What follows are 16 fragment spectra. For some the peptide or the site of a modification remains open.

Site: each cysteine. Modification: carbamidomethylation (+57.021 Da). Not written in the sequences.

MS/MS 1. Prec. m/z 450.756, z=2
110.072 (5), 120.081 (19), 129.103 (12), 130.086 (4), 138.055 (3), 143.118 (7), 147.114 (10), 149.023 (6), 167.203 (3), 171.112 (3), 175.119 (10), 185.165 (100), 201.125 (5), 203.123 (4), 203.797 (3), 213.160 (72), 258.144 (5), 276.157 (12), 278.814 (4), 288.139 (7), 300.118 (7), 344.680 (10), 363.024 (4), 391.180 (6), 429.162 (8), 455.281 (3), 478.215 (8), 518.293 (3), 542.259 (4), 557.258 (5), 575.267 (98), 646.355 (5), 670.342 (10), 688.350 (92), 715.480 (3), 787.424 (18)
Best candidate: IVLPSDEK
Confidence: 99%
Matched intensity: 83%; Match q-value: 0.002; Cleavage: one end was not made by the enzyme
Annotation: a(2) (185.17), y(5) (575.27), y(6) (688.35), b(2) (213.16), y(7) (787.42), y(1)-H2O (129.10), y(2) (276.16), y(6)++ (344.68), y(1) (147.11), y(6)-H2O (670.34), internal-PSDE (429.16), y(4) (478.22), y(5)++ (288.14), internal-PSD (300.12), y(3) (391.18), y(2)-H2O (258.14), y(5)-H2O (557.26), y(1)-NH3 (130.09)

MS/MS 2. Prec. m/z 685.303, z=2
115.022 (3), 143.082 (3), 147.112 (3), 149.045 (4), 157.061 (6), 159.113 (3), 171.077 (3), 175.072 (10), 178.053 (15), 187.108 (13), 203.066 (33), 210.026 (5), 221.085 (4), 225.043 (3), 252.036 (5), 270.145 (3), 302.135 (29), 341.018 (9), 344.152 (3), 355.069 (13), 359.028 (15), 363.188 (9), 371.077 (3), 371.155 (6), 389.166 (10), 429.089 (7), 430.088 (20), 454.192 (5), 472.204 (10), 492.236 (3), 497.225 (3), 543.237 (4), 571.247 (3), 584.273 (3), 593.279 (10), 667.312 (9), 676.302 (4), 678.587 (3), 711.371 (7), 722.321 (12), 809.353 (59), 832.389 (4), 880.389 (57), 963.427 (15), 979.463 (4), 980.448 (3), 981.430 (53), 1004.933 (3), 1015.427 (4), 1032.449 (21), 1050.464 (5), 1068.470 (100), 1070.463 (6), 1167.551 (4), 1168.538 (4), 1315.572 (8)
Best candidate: SDVSTASETESEK
Confidence: 99%
Matched intensity: 67%; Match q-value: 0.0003; Cleavage: one end was not made by the enzyme
Annotation: y(10) (1068.47), y(7) (809.35), y(8) (880.39), y(9) (981.43), b(2) (203.07), b(3) (302.14), y(9)-H2O (963.43), internal-VS (187.11), y(6) (722.32), b(4) (389.17), a(2) (175.07), y(5) (593.28), b(5)-H2O (472.20), y(3) (363.19), b(4)-H2O (371.16), y(10)-H2O (1050.46), b(6)-H2O (543.24), prec-H2O++ (676.30), internal-VS-CO (159.11), y(1) (147.11), y(11)++ (584.27)

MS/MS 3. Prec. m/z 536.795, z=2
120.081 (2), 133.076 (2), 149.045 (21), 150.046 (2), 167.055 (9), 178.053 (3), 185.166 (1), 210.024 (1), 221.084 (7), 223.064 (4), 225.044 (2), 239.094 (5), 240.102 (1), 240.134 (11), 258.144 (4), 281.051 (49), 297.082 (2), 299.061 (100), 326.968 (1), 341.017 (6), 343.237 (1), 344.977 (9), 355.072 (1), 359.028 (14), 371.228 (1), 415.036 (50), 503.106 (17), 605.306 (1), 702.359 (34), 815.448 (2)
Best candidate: ASVLPGELMR
Confidence: 65%
Annotation: y(6) (702.36), b(3)-H2O (240.13), b(3) (258.14), y(7) (815.45), y(5) (605.31), b(4) (371.23)

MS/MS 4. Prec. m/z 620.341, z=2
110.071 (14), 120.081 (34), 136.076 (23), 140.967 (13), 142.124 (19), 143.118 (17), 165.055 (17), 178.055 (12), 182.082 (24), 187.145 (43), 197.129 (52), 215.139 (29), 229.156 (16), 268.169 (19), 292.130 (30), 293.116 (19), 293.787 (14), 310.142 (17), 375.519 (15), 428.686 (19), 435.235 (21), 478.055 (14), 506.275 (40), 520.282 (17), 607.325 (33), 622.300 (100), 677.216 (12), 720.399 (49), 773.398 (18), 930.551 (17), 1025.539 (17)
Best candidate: ITAPTHVPLQY
Confidence: 80%
Annotation: b(2)-H2O (197.13), b(7) (720.40), a(2) (187.15), y(2)-H2O (292.13), b(2) (215.14), y(1) (182.08), immonium Y (136.08), internal-PTHV (435.24), y(2)-NH3 (293.12), b(3)-H2O (268.17), b(9) (930.55), y(9) (1025.54), y(2) (310.14), y(4) (520.28), immonium H (110.07)

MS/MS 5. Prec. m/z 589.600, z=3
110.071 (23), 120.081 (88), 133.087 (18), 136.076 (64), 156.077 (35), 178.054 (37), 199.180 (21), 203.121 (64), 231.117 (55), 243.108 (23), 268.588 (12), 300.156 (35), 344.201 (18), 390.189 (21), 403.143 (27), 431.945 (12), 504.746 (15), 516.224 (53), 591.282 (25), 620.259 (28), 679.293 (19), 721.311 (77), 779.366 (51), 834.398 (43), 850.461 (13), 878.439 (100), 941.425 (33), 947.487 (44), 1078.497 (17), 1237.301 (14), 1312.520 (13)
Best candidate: ITHPTEFDFYLCSH
Confidence: 90%
Matched intensity: 33%; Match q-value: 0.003; Cleavage: one end was not made by the enzyme
Annotation: immonium F (120.08), immonium Y (136.08), y(4) (516.22), y(1) (156.08), b(8) (941.43), y(3) (403.14), y(2) (243.11), immonium H (110.07), y(5) (679.29)

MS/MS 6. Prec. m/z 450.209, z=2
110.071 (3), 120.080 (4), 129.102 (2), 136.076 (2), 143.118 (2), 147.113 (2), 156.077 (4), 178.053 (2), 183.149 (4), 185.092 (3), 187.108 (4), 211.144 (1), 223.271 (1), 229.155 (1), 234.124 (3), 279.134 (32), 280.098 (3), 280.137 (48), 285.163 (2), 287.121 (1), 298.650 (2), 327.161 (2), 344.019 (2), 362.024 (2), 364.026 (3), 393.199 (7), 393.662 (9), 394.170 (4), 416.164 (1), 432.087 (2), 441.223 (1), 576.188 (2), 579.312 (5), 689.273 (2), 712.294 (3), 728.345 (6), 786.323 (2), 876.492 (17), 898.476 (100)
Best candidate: LPLCEMH
Confidence: 90%
Matched intensity: 11%; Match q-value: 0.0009; Cleavage: one end was not made by the enzyme
Annotation: y(6)++ (393.66), y(1) (156.08), a(2) (183.15), immonium H (110.07), y(5) (689.27), y(4) (576.19), y(6) (786.32), y(2) (287.12), y(3) (416.16), b(2) (211.14)

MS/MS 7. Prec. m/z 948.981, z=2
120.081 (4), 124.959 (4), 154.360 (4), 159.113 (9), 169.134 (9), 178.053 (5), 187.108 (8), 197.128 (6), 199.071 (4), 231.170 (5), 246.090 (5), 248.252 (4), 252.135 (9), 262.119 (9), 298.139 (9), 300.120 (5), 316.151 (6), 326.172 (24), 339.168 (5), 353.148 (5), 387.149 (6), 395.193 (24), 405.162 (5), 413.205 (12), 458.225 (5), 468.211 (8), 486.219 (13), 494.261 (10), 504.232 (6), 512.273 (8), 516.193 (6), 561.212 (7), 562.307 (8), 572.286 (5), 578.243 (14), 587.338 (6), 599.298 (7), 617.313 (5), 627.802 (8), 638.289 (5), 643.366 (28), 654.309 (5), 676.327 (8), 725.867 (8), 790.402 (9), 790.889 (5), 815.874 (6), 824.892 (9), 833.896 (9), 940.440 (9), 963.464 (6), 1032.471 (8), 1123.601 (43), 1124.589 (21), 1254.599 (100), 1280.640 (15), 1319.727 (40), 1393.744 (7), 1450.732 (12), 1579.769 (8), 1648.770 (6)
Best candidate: TSESVLSVEHGQPVESVL
Confidence: 90%
Matched intensity: 54%; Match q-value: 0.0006; Cleavage: one end was not made by the enzyme
Annotation: b(12) (1254.60), y(6) (643.37), internal-PVE (326.17), y(12) (1280.64), b(5)-H2O (486.22), b(14) (1450.73), internal-PVES (413.21), b(16)++ (833.90), internal-SV-CO (159.11), b(16)-H2O++ (824.89), internal-PV-CO (169.13), internal-ESV-H2O (298.14), b(12)++ (627.80), internal-SV (187.11), b(14)++ (725.87), b(13)++ (676.33), b(15) (1579.77), internal-PVESV (512.27), b(6)-H2O (599.30), y(13) (1393.74), internal-ESV (316.15), b(4)-H2O (387.15), b(5) (504.23), b(16)-H2O (1648.77), internal-PV (197.13), b(6) (617.31), y(2) (231.17), b(3)-H2O (300.12), b(4) (405.16)

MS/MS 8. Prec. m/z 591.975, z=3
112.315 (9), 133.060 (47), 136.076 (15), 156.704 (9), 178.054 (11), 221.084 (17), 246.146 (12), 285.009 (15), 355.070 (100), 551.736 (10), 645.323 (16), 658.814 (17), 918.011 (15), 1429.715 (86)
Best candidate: MHEQQFAHPPLLVLN
Confidence: 85%
Matched intensity: 43%; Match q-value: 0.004; Cleavage: one end was not made by the enzyme
Annotation: b(12) (1429.72), y(1) (133.06), b(11)++ (658.81), y(2) (246.15)

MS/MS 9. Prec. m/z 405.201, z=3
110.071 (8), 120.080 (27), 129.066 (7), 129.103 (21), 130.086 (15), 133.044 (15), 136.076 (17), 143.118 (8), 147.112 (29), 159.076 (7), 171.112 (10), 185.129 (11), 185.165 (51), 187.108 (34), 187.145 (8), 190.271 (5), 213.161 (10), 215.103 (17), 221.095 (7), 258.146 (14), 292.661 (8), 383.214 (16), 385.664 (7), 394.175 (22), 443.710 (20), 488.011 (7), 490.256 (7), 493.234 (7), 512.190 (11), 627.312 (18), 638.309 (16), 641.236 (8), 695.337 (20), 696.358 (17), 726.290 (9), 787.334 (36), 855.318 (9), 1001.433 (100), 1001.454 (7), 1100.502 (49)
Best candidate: IVDVCHDVEK
Confidence: 99%
Matched intensity: 68%; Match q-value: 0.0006; Cleavage: one end was not made by the enzyme
Annotation: y(8) (1001.43), a(2) (185.17), y(9) (1100.50), y(6) (787.33), internal-VD-CO (187.11), y(1) (147.11), y(6)++ (394.18), y(1)-H2O (129.10), y(7)++ (443.71), y(5) (627.31), internal-VD (215.10), immonium C(cam) (133.04), y(1)-NH3 (130.09), y(2)-H2O (258.15), internal-DVCH (512.19), b(2) (213.16), immonium H (110.07), y(4) (490.26), y(6)-NH3++ (385.66)

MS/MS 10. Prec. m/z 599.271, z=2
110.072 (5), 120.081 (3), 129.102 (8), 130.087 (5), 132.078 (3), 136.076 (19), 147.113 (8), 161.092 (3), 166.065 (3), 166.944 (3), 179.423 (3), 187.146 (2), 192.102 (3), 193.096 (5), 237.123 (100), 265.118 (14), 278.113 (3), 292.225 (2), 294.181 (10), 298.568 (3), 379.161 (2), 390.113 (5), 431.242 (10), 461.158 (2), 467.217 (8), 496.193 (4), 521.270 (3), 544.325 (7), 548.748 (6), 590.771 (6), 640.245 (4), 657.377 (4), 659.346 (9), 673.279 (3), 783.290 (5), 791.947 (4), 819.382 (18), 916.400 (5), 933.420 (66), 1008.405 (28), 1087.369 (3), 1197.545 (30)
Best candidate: TYNCDLHFK
Confidence: 99%
Matched intensity: 70%; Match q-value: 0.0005; Cleavage: one end was not made by the enzyme
Annotation: a(2) (237.12), y(7) (933.42), immonium Y (136.08), y(6) (819.38), b(2) (265.12), y(2) (294.18), y(3) (431.24), y(5) (659.35), y(7)++ (467.22), y(1) (147.11), y(1)-H2O (129.10), y(4) (544.33), y(8)++ (548.75), immonium H (110.07), y(1)-NH3 (130.09), y(7)-NH3 (916.40), immonium F (120.08), internal-YN (278.11), b(3) (379.16)

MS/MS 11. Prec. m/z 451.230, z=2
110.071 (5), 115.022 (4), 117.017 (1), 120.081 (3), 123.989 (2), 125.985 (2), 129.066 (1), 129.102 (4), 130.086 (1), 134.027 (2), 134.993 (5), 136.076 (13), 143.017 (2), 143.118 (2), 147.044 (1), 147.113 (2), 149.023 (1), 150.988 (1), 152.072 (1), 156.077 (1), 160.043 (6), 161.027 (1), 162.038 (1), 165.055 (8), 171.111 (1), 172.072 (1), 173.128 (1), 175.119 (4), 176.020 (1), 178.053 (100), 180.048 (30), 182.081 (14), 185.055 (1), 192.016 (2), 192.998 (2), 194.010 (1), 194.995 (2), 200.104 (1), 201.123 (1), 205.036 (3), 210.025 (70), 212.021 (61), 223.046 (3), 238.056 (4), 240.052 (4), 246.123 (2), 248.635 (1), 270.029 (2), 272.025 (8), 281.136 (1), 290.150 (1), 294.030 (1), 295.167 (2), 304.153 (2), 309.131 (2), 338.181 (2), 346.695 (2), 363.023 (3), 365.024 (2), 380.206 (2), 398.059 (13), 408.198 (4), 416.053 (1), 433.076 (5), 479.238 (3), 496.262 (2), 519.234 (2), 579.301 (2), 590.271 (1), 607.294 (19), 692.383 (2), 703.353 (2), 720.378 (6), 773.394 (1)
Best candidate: GGGHVAQIY
Confidence: 80%
Annotation: b(7) (607.29), y(1) (182.08), immonium Y (136.08), b(8) (720.38), immonium H (110.07), b(5) (408.20), b(6) (479.24), b(7)++ (304.15), b(8)-NH3 (703.35), a(8) (692.38), y(2) (295.17), a(5) (380.21), a(7) (579.30), b(4) (309.13), a(4) (281.14), b(3) (172.07), b(7)-NH3 (590.27)

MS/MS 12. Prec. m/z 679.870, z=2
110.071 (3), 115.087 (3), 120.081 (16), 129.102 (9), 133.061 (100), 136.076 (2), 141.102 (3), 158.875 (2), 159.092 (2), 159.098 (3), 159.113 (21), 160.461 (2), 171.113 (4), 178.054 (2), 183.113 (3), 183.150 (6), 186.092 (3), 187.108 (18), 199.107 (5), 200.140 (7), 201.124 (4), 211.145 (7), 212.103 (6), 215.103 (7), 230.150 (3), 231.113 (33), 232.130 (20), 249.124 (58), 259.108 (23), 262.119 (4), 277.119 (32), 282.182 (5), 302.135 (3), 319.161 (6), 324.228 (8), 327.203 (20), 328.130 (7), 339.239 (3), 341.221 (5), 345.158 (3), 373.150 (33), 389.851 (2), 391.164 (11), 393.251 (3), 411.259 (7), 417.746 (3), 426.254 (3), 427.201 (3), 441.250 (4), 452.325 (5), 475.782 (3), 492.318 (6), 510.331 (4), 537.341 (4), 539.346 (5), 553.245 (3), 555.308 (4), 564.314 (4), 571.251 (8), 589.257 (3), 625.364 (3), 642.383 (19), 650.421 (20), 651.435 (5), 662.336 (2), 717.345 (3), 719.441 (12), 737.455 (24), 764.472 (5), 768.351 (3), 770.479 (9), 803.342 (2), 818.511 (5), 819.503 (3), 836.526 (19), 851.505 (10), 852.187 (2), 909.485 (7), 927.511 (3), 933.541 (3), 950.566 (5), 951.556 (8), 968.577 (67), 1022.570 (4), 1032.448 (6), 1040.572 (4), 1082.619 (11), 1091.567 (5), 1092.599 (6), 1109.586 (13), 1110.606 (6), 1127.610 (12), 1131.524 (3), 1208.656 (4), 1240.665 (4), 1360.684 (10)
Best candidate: EFNPTKPLLSVN
Confidence: 99%
Matched intensity: 70%; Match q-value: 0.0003; Cleavage: one end was not made by the enzyme
Annotation: y(1) (133.06), y(9) (968.58), a(2) (249.12), b(3)-H2O (373.15), b(2) (277.12), b(2)-H2O (259.11), internal-SV-CO (159.11), internal-PTK (327.20), y(2) (232.13), internal-PTKPLL (650.42), y(6) (642.38), internal-SV (187.11), immonium F (120.08), b(10)-H2O (1109.59), b(10) (1127.61), b(3) (391.16), y(10) (1082.62), y(7) (770.48), b(5)-H2O (571.25), internal-PLL (324.23), y(9)-NH3 (951.56), y(2)-NH3 (215.10), internal-PLLS (411.26), b(8)-H2O (909.49), internal-PL (211.15), internal-PL-CO (183.15), y(3) (319.16), internal-NP (212.10), internal-KPLL (452.33), y(9)-H2O (950.57), internal-PT (199.11), internal-PT-CO (171.11), internal-FN (262.12), b(10)-H2O++ (555.31), b(9) (1040.57), b(11)-H2O (1208.66), internal-PTKPL (537.34), internal-LS (201.12), internal-PLLSV (510.33), b(9)-H2O (1022.57), b(10)++ (564.31), b(5) (589.26), internal-LS-H2O (183.11), y(9)-H2O++ (475.78), internal-TK (230.15), internal-KPL (339.24), y(6)-NH3 (625.36), y(3)-NH3 (302.14)

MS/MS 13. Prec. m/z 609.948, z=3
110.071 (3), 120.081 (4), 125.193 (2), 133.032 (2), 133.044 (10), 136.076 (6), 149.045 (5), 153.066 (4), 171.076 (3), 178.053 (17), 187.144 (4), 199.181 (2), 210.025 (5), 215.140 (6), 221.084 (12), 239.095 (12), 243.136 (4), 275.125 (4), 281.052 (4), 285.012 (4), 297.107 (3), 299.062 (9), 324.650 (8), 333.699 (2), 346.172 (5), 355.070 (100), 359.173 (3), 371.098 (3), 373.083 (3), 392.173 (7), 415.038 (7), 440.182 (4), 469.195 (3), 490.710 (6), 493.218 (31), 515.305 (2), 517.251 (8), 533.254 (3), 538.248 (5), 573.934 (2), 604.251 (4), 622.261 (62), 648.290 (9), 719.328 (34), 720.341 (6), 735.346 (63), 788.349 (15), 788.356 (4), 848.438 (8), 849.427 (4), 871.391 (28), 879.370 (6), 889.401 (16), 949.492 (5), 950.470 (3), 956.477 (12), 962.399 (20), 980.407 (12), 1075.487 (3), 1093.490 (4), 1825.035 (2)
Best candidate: HHIEMACTLLETCGR
Confidence: 99%
Matched intensity: 51%; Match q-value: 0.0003; Cleavage: one end was not made by the enzyme
Annotation: y(6) (735.35), y(5) (622.26), b(6) (719.33), y(4) (493.22), b(8)-H2O (962.40), b(8) (980.41), immonium C(cam) (133.04), b(5) (648.29), y(7) (848.44), b(5)++ (324.65), b(4) (517.25), y(3) (392.17), b(7) (879.37), b(8)++ (490.71), internal-TL (215.14), b(9)-H2O++ (538.25), b(7)++ (440.18), internal-TL-CO (187.14), b(9) (1093.49), internal-IE (243.14), y(5)-H2O (604.25), b(2) (275.13), y(6)-H2O++ (359.17), immonium H (110.07), b(9)-H2O (1075.49)

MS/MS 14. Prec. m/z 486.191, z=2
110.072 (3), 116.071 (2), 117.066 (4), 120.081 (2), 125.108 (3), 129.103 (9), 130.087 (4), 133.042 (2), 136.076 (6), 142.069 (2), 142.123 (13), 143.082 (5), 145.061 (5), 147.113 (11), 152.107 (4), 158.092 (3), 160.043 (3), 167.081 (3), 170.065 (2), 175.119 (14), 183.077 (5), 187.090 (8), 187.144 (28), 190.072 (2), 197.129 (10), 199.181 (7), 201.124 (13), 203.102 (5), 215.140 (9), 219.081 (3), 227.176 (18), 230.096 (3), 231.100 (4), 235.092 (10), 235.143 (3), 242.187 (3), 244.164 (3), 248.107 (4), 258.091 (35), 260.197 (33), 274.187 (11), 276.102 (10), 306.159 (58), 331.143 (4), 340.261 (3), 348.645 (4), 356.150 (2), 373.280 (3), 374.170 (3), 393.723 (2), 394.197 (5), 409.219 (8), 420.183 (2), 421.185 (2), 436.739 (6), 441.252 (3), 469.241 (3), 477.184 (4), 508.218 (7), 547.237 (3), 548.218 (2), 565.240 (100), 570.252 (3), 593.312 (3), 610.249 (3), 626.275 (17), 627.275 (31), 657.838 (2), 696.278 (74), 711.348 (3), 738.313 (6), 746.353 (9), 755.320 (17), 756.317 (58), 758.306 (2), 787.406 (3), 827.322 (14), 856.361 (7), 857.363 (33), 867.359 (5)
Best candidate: GSMMGSDMR
Confidence: 99%
Matched intensity: 41%; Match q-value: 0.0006; Cleavage: one end was not made by the enzyme
Annotation: y(5) (565.24), y(6) (696.28), y(2) (306.16), b(3)-H2O (258.09), y(7) (827.32), y(1) (175.12), b(3) (276.10), y(4) (508.22), b(2) (145.06), a(3) (248.11), a(2) (117.07), y(6)++ (348.65), prec-H2O++ (477.18), y(1)-NH3 (158.09), internal-SM (219.08), y(3) (421.19), y(5)-NH3 (548.22)

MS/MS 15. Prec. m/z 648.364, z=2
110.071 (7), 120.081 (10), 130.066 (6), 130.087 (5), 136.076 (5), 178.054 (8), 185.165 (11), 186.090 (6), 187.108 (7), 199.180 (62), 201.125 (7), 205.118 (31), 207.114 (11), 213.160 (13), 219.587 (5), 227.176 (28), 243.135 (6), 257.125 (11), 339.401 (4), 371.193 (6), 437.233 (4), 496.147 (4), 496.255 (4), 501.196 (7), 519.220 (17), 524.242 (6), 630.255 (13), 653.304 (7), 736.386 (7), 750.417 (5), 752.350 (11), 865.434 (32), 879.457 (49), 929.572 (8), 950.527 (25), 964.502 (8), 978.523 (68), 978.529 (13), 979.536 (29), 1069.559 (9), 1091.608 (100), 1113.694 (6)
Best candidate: LIEGLSHEVIVS
Confidence: 75%
Annotation: b(10) (1091.61), b(9) (978.52), a(2) (199.18), b(8) (879.46), y(2) (205.12), b(2) (227.18), a(9) (950.53), internal-VI (213.16), internal-VI-CO (185.17), y(10) (1069.56), immonium H (110.07), internal-LS (201.13), y(2)-H2O (187.11), internal-IE (243.14), b(7) (750.42)

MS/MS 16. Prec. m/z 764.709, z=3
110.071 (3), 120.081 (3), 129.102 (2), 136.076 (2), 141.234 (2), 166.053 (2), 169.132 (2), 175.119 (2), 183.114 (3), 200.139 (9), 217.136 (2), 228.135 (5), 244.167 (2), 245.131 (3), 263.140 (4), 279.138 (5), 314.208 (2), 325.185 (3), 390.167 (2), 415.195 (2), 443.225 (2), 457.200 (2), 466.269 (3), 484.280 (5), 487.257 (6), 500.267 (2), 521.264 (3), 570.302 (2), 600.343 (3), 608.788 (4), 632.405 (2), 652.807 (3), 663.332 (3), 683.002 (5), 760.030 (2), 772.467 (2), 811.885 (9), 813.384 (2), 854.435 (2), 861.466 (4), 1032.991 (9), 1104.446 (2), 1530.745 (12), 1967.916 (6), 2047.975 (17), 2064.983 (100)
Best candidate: NLPPFTPPPHTEDSVYPMPR
Confidence: 85%
Matched intensity: 68%; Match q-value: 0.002; Cleavage: one end was not made by the enzyme
Annotation: y(18) (2064.98), y(18)-NH3 (2047.98), b(14) (1530.75), y(14)++ (811.89), a(2) (200.14), y(18)++ (1032.99), y(17) (1967.92), b(2) (228.14), internal-VY (263.14), immonium H (110.07), b(3) (325.19), immonium F (120.08), y(5) (663.33), y(4) (500.27), immonium Y (136.08), y(1) (175.12)

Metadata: The sample analysed here came from Homo sapiens. Proteolysis was carried out with trypsin. Analysis was carried out on LTQ Orbitrap Elite. Charge deconvolution was applied to those fragments whose charge was readable.